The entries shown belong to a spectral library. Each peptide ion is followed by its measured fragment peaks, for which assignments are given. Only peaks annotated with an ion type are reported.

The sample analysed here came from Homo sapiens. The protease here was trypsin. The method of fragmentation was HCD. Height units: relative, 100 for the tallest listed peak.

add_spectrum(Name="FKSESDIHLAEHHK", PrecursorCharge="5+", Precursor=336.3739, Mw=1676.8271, masses=[110.072, 120.081, 129.103, 130.087, 147.113, 189.088, 217.082, 223.156, 251.151, 266.162, 275.125, 276.170, 284.172, 291.156, 311.158, 328.852, 364.235, 366.178, 367.702, 396.203, 421.231, 427.226, 436.231, 451.229, 492.772, 550.285, 584.799, 593.804, 603.302, 621.314, 734.395], heights=[63, 100, 48, 9, 10, 12, 9, 6, 13, 8, 6, 4, 8, 6, 4, 14, 4, 4, 8, 4, 6, 13, 15, 4, 7, 9, 5, 12, 4, 11, 10], ion=["immonium H", "immonium F", "y1-H2O", "y1-NH3", "y1", "internal SE-CO", "internal SE", "internal IH-CO", "internal IH", "y2-H2O", "internal HH", "b2", "y2", "y7^3+", "y5^2+", "y8^3+", "internal IHL", "internal DIH", "y6^2+", "y10^3+", "y3", "y7-H2O^2+", "y7^2+", "internal HLAE", "y8^2+", "y9^2+", "y10-H2O^2+", "y10^2+", "y5-H2O", "y5", "y6"])
Est. probability: 99%